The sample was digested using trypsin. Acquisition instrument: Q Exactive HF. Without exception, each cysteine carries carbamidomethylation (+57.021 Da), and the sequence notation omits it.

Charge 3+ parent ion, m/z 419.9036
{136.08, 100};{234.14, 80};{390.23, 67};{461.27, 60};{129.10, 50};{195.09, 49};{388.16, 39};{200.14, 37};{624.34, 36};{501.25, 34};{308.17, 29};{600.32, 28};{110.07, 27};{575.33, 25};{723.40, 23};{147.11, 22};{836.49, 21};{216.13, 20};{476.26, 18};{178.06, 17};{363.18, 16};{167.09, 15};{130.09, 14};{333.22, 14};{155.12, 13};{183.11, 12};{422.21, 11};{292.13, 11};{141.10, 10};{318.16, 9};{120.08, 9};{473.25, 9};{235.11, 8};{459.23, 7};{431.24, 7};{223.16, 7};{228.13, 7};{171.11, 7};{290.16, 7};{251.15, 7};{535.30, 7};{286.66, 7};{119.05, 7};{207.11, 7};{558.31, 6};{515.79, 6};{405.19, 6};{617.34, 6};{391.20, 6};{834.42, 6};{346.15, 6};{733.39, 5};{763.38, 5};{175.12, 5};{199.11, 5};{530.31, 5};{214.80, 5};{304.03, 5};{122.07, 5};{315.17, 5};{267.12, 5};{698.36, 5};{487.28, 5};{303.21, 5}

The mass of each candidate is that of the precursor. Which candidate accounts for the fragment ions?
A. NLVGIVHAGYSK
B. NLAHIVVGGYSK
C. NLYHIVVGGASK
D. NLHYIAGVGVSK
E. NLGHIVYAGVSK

NLGHIVYAGVSK, labeled E.

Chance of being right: 0.99
Fragment matches: immonium H at 110.07; y1-H2O at 129.10; y1-NH3 at 130.09; immonium Y at 136.08; y1 at 147.11; int(GH-CO) at 167.09; int(LG) at 171.11; int(GH) at 195.09; a2 at 200.14; int(YA-CO) at 207.11; y2-H2O at 216.13; int(HI-CO) at 223.16; b2 at 228.13; y2 at 234.14; int(YA) at 235.11; int(HI) at 251.15; int(YAG) at 292.13; int(LGH) at 308.17; int(AGVS) at 315.17; y3 at 333.22; y4 at 390.23; int(VYAG) at 391.20; b4-NH3 at 405.19; b4 at 422.21; y5 at 461.27; y9²⁺ at 487.28; y10²⁺ at 515.79; b5 at 535.30; b6-NH3 at 617.34; y6 at 624.34; y7 at 723.40; y8 at 836.49